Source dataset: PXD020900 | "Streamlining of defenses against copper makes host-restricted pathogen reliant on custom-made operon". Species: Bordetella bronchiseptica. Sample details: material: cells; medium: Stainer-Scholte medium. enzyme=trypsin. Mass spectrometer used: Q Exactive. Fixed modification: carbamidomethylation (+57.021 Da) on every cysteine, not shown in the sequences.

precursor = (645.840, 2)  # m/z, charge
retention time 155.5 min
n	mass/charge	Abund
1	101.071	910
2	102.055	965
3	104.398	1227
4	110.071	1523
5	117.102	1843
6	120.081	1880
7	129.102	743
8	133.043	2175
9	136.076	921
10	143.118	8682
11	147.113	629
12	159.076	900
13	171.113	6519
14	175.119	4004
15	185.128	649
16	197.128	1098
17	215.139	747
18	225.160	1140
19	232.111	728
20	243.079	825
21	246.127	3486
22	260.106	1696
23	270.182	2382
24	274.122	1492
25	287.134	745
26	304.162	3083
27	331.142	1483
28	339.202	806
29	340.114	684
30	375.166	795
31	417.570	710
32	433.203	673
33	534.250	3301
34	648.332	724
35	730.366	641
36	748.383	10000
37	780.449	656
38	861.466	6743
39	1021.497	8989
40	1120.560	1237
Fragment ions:
175.119: y1+ +R
304.162: y2+ +E
433.203: y3+ +E
534.250: y4+ +T
748.383: y6+ +TL
861.466: y7+ +L
1021.497: y8+ +C
1120.560: y9+ +V
171.113: b2+ +GL
270.182: b3+ +V
287.134: y2-NH3+
730.366: y6-H2O+
143.118: a2+
197.128: LT-H2O internal
215.139: LT internal
232.111: VC-CO internal
246.127: CL-CO internal
260.106: VC internal
274.122: CL internal
375.166: CLT internal
102.055: immonium E
133.043: immonium C(cam)
Rank 1: GLVCLTLTEER (confidence 99%)
Mods: only the fixed ones; Formula: C54H95N15O19S; Share of listed intensity explained: 79%; Bond coverage: 8 of 10; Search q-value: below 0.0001; Protein match: 3,4-dihydroxy-2-butanone 4-phosphate synthase (ribB_1, A0ABR4RHN3); Position in protein: 70-80; Protein's organism: Bordetella bronchiseptica; Observed mass: 1289.665 Da; Stretches of unproven order: G1-L2, T6-L7